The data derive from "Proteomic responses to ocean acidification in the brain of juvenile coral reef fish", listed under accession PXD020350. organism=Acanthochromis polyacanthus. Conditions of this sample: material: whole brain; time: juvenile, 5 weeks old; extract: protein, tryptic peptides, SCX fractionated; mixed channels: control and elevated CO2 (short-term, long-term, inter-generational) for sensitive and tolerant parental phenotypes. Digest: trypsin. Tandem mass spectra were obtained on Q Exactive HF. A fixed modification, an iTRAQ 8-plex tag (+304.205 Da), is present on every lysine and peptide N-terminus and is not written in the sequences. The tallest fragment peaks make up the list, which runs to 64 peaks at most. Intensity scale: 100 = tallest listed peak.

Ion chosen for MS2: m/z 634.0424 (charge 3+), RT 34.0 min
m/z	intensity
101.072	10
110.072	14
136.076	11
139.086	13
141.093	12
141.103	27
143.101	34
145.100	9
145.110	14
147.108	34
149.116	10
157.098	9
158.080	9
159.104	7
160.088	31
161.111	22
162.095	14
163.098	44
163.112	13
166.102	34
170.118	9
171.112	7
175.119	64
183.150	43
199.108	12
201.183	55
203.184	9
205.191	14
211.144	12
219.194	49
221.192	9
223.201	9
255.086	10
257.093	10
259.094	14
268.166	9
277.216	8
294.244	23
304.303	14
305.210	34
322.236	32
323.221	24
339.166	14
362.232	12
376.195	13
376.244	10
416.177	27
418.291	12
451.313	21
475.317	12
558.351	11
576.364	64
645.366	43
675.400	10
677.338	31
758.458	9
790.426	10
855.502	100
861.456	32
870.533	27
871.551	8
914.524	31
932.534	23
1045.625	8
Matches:
- GLTPTGTLPLGVLSGGR - high, 99%
Elemental formula: C77[13C]7H146N23[15N]O25
Mass error: -2.2 ppm
Intensity explained: 32%
Measured neutral mass: 1899.105 Da
Residues whose order the peaks leave open: P4-T7, G11-L13, S14-G16
Peak identities:
175.12: y1
268.17: internal PLG
305.21: whole tag
362.23: b1
376.20: y4
475.32: b2
558.35: b3-H2O
576.36: b3
645.37: y7
758.46: y8
855.50: y9
914.52: b7-H2O
932.53: b7
1045.63: b8